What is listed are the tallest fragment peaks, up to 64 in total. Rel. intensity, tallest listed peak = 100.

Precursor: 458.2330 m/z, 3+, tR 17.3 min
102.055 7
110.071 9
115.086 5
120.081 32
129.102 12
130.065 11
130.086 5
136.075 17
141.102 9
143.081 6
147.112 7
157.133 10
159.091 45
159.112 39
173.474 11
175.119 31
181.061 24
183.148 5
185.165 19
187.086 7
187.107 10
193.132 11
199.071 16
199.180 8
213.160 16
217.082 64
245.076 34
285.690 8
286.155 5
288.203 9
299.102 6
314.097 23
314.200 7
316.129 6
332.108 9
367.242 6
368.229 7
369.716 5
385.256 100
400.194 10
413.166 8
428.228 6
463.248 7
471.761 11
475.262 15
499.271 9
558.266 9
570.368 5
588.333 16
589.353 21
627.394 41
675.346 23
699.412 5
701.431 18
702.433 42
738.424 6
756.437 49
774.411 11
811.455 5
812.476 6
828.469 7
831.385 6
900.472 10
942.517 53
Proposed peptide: DESVWEK[GG]PLR [0.99]
Elemental formula: C60H93N17O20 | Mass error: -0.8 ppm | Source protein: Cytochrome P450 2D9 (Cyp2d9, P11714) | Organism: Mus musculus | Residues whose order the peaks leave open: D1-E2
Annotation:
102.055 7 imm. E
110.071 9 ?
115.086 5 ?
120.081 32 ?
129.102 12 ?
130.065 11 ?
130.086 5 ?
136.075 17 ?
141.102 9 ?
143.081 6 ?
147.112 7 ?
157.133 10 ?
159.091 45 imm. W
159.112 39 internal SV-28
173.474 11 ?
175.119 31 y1
181.061 24 ?
183.148 5 ?
185.165 19 ?
187.086 7 ?
187.107 10 internal SV
193.132 11 y3^2
199.071 16 ?
199.180 8 ?
213.160 16 ?
217.082 64 a2
245.076 34 b2
285.690 8 ?
286.155 5 internal VW
288.203 9 y2
299.102 6 ?
314.097 23 b3-18
314.200 7 y4^2
316.129 6 internal WE
332.108 9 b3
367.242 6 ?
368.229 7 y3-17
369.716 5 y5-18^2
385.256 100 y3
400.194 10 ?
413.166 8 b4-18
428.228 6 ?
463.248 7 y6-17^2
471.761 11 y6^2
475.262 15 ?
499.271 9 ?
558.266 9 internal WEK[GG]
570.368 5 ?
588.333 16 ?
589.353 21 ?
627.394 41 y4
675.346 23 ?
699.412 5 ?
701.431 18 ?
702.433 42 ?
738.424 6 y5-18
756.437 49 y5
774.411 11 ?
811.455 5 ?
812.476 6 ?
828.469 7 ?
831.385 6 ?
900.472 10 ?
942.517 53 y6

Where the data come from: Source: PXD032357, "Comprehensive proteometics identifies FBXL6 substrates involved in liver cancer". In terms of species, the sample is from Mus musculus. Conditions of this sample: material: liver tissue; health: hepatocellular carcinoma. Peptides were produced with trypsin as the protease. Fragmentation was carried out by HCD, with Orbitrap Fusion as the instrument.